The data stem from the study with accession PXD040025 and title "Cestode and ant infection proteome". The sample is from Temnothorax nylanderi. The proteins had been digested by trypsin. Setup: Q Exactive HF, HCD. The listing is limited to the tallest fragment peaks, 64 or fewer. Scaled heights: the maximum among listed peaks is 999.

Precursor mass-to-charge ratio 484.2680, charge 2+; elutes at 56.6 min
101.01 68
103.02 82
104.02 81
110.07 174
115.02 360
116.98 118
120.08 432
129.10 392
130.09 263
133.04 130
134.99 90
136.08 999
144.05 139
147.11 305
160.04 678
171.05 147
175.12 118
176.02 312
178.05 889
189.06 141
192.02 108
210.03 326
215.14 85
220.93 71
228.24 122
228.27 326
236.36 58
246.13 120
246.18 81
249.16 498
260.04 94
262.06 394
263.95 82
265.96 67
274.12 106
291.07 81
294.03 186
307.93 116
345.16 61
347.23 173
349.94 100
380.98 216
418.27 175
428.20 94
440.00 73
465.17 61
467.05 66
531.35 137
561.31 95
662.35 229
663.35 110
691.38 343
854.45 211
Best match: LYC[+57.0215]IATVK
Conf.: 0.99
Modified residues: carbamidomethylation on C3 | Formula: C44H74N10O12S | Calculated mass: 966.5208 Da | Precursor mass error: +0.6 ppm | Explained intensity: 34% | Observed mass: 966.521 Da
Assignments: 129.10 is y1-H2O, 130.09 is y1-NH3, 133.04 is imm C(cam), 136.08 is imm Y, 147.11 is y1, 246.18 is y2, 249.16 is a2, 347.23 is y3, 418.27 is y4, 531.35 is y5, 691.38 is y6, 854.45 is y7